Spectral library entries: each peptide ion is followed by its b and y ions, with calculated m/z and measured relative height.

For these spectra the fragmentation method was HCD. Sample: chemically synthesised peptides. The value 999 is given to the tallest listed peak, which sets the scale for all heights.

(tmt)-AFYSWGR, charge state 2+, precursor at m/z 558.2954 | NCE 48
```text
pk 175.119 719 [y1]
pk 232.140 180 [y2]
pk 301.207 909 [b1]
pk 408.195 30 [y6++]
pk 418.220 160 [y3]
pk 448.276 999 [b2]
pk 505.252 120 [y4]
pk 611.339 519 [b3]
pk 668.315 80 [y5]
pk 698.371 240 [b4]
pk 815.383 70 [y6]
```

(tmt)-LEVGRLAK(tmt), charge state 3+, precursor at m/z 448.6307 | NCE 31
```text
pk 280.702 10 [y3++]
pk 343.254 40 [b1]
pk 376.276 150 [y1]
pk 387.263 20 [y5++]
pk 392.748 190 [b5++]
pk 436.798 260 [y6++]
pk 447.313 250 [y2]
pk 449.290 999 [b6++]
pk 472.297 210 [b2]
pk 484.808 20 [b7++]
pk 501.319 70 [y7++]
pk 560.397 190 [y3]
pk 571.365 80 [b3]
pk 628.387 50 [b4]
```

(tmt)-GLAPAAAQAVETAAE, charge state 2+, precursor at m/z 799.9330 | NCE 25
```text
pk 148.060 182 [y1]
pk 219.098 272 [y2]
pk 290.135 91 [y3]
pk 391.182 454 [y4]
pk 400.276 182 [b2]
pk 471.313 818 [b3]
pk 520.225 272 [y5]
pk 639.403 272 [b5]
pk 710.440 636 [b6]
pk 781.477 727 [b7]
pk 909.536 818 [b8]
pk 980.573 999 [b9]
pk 1079.641 818 [b10]
pk 1208.684 363 [b11]
```

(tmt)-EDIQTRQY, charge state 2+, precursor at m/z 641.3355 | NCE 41
```text
pk 182.081 90 [y1]
pk 310.140 30 [y2]
pk 359.213 250 [b1]
pk 466.241 60 [y3]
pk 474.240 999 [b2]
pk 486.769 170 [b6++]
pk 550.799 30 [b7++]
pk 567.289 50 [y4]
pk 587.324 400 [b3]
pk 695.347 90 [y5]
pk 715.382 440 [b4]
pk 808.431 519 [y6]
pk 816.430 120 [b5]
pk 923.458 170 [y7]
```

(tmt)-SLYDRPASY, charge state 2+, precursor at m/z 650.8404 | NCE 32
```text
pk 182.081 140 [y1]
pk 269.113 270 [y2]
pk 317.202 240 [b1]
pk 340.150 20 [y3]
pk 430.286 290 [b2]
pk 432.742 699 [b5++]
pk 437.203 280 [y4]
pk 481.269 30 [b6++]
pk 516.787 100 [b7++]
pk 560.303 260 [b8++]
pk 593.304 829 [y5]
pk 708.377 999 [b4]
pk 864.478 90 [b5]
pk 871.394 210 [y7]
pk 984.479 260 [y8]
```

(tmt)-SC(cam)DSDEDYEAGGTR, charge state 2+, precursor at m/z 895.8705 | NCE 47
```text
pk 175.119 999 [y1]
pk 276.167 130 [y2]
pk 317.202 490 [b1]
pk 333.188 140 [y3]
pk 390.210 290 [y4]
pk 461.247 879 [y5]
pk 477.233 210 [b2]
pk 590.289 90 [y6]
pk 592.260 739 [b3]
pk 679.292 140 [b4]
pk 753.353 709 [y7]
pk 794.319 549 [b5]
pk 868.380 70 [y8]
pk 923.361 90 [b6]
pk 997.422 130 [y9]
pk 1038.388 549 [b7]
pk 1199.481 70 [y11]
pk 1201.452 30 [b8]
```

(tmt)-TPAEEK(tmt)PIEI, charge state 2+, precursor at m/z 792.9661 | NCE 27
```text
pk 331.218 999 [b1]
pk 471.281 80 [y4]
pk 499.308 30 [b3]
pk 557.829 350 [b6++]
pk 606.355 20 [b7++]
pk 627.861 180 [y9++]
pk 628.350 210 [b4]
pk 662.897 290 [b8++]
pk 727.419 639 [b9++]
pk 757.393 110 [b5]
pk 828.539 130 [y5]
pk 957.582 80 [y6]
pk 1086.624 40 [y7]
pk 1114.651 40 [b6]
pk 1254.714 410 [y9]
```

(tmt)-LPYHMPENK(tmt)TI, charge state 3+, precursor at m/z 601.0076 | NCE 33
```text
pk 233.150 10 [y2]
pk 343.254 110 [b1]
pk 370.718 999 [b4++]
pk 436.239 180 [b5++]
pk 440.307 20 [b2]
pk 465.777 430 [y6++]
pk 531.297 100 [y7++]
pk 549.286 20 [b7++]
pk 590.407 50 [y3]
pk 599.826 20 [y8++]
pk 603.370 699 [b3]
pk 606.308 20 [b8++]
pk 704.450 120 [y4]
pk 729.884 20 [y10++]
pk 740.429 270 [b4]
pk 833.493 80 [y5]
pk 871.470 140 [b5]
pk 930.546 649 [y6]
pk 1061.586 50 [y7]
```

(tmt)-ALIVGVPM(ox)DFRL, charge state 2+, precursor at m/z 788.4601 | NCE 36
```text
pk 288.203 40 [y2]
pk 301.207 430 [b1]
pk 414.291 559 [b2]
pk 435.271 999 [y3]
pk 527.375 450 [b3]
pk 550.298 30 [y4]
pk 626.444 230 [b4]
pk 683.465 340 [b5]
pk 782.534 310 [b6]
pk 794.387 20 [y6]
pk 950.476 20 [y8]
pk 1049.545 20 [y9]
pk 1141.649 10 [b9]
pk 1162.629 10 [y10]
```

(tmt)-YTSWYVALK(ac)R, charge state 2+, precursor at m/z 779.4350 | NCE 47
```text
pk 175.119 999 [y1]
pk 345.224 120 [y2]
pk 393.234 559 [b1]
pk 458.309 90 [y3]
pk 494.281 360 [b2]
pk 529.346 120 [y4]
pk 581.313 669 [b3]
pk 583.322 20 [y9++]
pk 628.414 70 [y5]
pk 767.393 490 [b4]
pk 791.477 60 [y6]
pk 930.456 310 [b5]
pk 977.557 30 [y7]
pk 1029.524 70 [b6]
pk 1064.589 40 [y8]
pk 1100.561 30 [b7]
pk 1165.636 30 [y9]
```

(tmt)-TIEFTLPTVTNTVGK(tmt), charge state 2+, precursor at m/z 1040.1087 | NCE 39
```text
pk 331.218 689 [b1]
pk 376.276 559 [y1]
pk 433.297 879 [y2]
pk 444.302 460 [b2]
pk 532.366 300 [y3]
pk 573.345 999 [b3]
pk 633.413 220 [y4]
pk 720.413 649 [b4]
pk 747.456 210 [y5]
pk 821.461 949 [b5]
pk 848.504 380 [y6]
pk 934.545 529 [b6]
pk 947.572 130 [y7]
pk 1048.620 70 [y8]
pk 1132.645 50 [b8]
pk 1145.673 629 [y9]
pk 1231.714 30 [b9]
pk 1258.757 100 [y10]
pk 1359.804 70 [y11]
pk 1506.873 30 [y12]
```

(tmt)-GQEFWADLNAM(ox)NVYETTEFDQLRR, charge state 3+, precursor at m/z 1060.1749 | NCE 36
```text
pk 175.119 382 [y1]
pk 286.685 764 [y4++]
pk 287.192 206 [b1]
pk 331.220 59 [y2]
pk 415.250 118 [b2]
pk 417.733 147 [y6++]
pk 444.304 59 [y3]
pk 482.254 59 [y7++]
pk 532.778 59 [y8++]
pk 544.293 323 [b3]
pk 572.363 353 [y4]
pk 583.302 206 [y9++]
pk 691.361 588 [b4]
pk 729.355 118 [y11++]
pk 778.889 59 [y12++]
pk 834.458 88 [y6]
pk 835.910 59 [y13++]
pk 877.441 441 [b5]
pk 948.478 323 [b6]
pk 1058.510 88 [y17++]
pk 1063.505 999 [b7]
pk 1165.596 59 [y9]
pk 1176.589 235 [b8]
pk 1290.632 176 [b9]
pk 1294.639 59 [y10]
pk 1361.669 147 [b10]
pk 1457.702 88 [y11]
```

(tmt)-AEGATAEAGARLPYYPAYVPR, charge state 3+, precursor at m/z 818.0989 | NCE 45
```text
pk 175.119 999 [y1]
pk 272.172 500 [y2]
pk 301.207 370 [b1]
pk 371.240 90 [y3]
pk 430.250 210 [b2]
pk 487.271 220 [b3]
pk 534.303 50 [y4]
pk 558.308 300 [b4]
pk 605.341 70 [y5]
pk 607.820 160 [b11++]
pk 659.356 350 [b5]
pk 664.362 130 [b12++]
pk 702.393 410 [y6]
pk 730.393 330 [b6]
pk 794.420 230 [b14++]
pk 797.430 120 [y14++]
pk 859.436 350 [b7]
pk 861.952 220 [y15++]
pk 865.457 150 [y7]
pk 875.952 140 [b15++]
pk 924.478 100 [b16++]
pk 930.473 170 [b8]
pk 959.997 90 [b17++]
pk 987.494 180 [b9]
pk 1028.520 130 [y8]
pk 1058.532 100 [b10]
pk 1076.545 60 [y20++]
pk 1125.573 549 [y9]
pk 1238.657 120 [y10]
```